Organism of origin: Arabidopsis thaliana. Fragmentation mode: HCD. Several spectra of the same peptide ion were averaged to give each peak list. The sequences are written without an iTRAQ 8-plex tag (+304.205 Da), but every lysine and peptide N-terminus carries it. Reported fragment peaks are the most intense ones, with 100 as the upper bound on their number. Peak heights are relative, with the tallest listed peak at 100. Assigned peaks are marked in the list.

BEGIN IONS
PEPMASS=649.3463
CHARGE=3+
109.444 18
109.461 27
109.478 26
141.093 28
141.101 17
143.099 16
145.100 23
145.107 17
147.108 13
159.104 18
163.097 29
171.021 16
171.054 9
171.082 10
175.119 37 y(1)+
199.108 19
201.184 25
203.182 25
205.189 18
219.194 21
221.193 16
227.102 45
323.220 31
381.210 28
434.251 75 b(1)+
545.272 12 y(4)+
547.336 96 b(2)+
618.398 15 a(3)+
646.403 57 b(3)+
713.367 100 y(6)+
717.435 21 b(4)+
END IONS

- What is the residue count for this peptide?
  Peptide length = 15 residues.

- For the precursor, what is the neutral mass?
  1945.017 Da. Working: subtract the proton mass 1.00728 from the m/z, then multiply by 3.

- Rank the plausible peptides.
  ELVAQSSDVPANQQR, firm